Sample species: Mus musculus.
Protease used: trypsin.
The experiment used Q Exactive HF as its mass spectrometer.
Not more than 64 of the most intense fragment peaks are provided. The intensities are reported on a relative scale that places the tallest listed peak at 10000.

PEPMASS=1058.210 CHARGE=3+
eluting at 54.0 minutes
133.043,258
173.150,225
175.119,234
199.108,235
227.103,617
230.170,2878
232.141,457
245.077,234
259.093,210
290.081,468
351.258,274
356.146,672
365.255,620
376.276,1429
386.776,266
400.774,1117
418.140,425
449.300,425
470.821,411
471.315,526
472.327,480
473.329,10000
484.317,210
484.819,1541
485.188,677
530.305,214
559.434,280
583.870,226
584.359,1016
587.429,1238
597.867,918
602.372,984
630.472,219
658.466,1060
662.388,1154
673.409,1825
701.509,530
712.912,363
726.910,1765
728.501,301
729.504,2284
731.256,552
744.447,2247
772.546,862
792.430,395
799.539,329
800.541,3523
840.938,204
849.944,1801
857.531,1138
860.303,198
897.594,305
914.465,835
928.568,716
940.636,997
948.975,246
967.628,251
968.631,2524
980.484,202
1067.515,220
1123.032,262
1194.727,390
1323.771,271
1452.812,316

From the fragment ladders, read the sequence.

The precursor has m/z 1058.210 and charge 3+, which gives a neutral mass of 3171.608 Da.

The y series is read from the C-terminus and starts from water plus a proton (19.018):
y1 376.276: +357.258 = K(+229.16)
y2 473.329: +97.053 = P
y3 602.372: +129.043 = E
y4 673.409: +71.037 = A
y5 744.447: +71.038 = A
y6 857.531: +113.084 = L/I
y7 928.568: +71.037 = A
The last y ion falls 2244.05 short of MH+, which corresponds to a gap (residues unknown)

Here is the b series, read from the N-terminus and starting from a proton (1.007):
b1 587.429: +586.422 = K(+229.16) with the terminal +229.16
b2 658.466: +71.037 = A
b3 729.504: +71.038 = A
b4 800.541: +71.037 = A
b5 897.594: +97.053 = P
b6 968.631: +71.037 = A
b8 1194.727: +226.096 = possibly E + P (order not shown)
b9 1323.771: +129.044 = E
b10 1452.812: +129.041 = E

Across the two ladders, b 1452.812 to the complement of y 928.568: 792.24 = a gap (residues unknown)

From these steps alone: [+229.1629]-K[+229.1629]AAAPA<gap 226.096>EE<gap 792.24>ALAAEPK[+229.1629]. Read L as L or I.

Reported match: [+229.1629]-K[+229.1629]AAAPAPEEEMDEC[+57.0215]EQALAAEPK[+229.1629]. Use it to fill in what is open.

The gap of 226.096 is PE, calculated 226.095.
The gap of 792.24 is MDEC[+57.0215]EQ, calculated 792.242.
The peptide's calculated mass is 3171.604 Da.

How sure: 0.99
Assigned peaks:
ion	m/z
immonium C(cam)	133.043
int PE-CO	199.108
int PE	227.103
cleaved tag	230.170
int DE	245.077
int EE	259.093
int EC[+57.0215]	290.081
int PEE	356.146
b3++	365.255
y1	376.276
b4++	400.774
int C[+57.0215]EQ	418.140
b5++	449.300
y2	473.329
b6++	484.819
int PEEE	485.188
a1	559.434
y3-H2O	584.359
b1	587.429
b8++	597.867
y3	602.372
a2	630.472
b2	658.466
b9++	662.388
y4	673.409
a3	701.509
b10++	726.910
b3	729.504
int PEEEMD	731.256
y5	744.447
a4	772.546
b11++	792.430
b4	800.541
b12-H2O++	840.938
b12++	849.944
y6	857.531
b5	897.594
b13++	914.465
y7	928.568
a6	940.636
b6	968.631
b16++	1123.032
b8	1194.727
b9	1323.771
b10	1452.812